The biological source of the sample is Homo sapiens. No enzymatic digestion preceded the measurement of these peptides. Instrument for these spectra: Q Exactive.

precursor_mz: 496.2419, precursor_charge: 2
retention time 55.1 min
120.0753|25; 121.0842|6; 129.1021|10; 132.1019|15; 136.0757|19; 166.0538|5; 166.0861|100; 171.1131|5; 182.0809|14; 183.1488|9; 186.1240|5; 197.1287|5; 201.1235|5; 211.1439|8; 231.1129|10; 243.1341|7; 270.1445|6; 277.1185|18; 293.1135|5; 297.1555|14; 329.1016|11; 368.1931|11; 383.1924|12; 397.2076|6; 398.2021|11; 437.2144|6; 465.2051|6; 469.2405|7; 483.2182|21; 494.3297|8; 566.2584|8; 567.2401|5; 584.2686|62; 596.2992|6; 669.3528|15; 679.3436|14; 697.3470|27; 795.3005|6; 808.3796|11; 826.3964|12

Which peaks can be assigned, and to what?
166.0861 y1; 270.1445 b3; 398.2021 b4; 469.2405 b5; 584.2686 b6; 697.3470 b7; 826.3964 b8; 277.1185 y2-18; 566.2584 b6-18; 567.2401 b6-17; 679.3436 b7-18; 808.3796 b8-18; 171.1131 a2; 669.3528 a7; 243.1341 internal LE; 297.1555 internal PAQ; 368.1931 internal PAQA; 483.2182 internal PAQAD; 596.2992 internal PAQADL

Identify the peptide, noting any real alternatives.
TPAQADLEF 0.99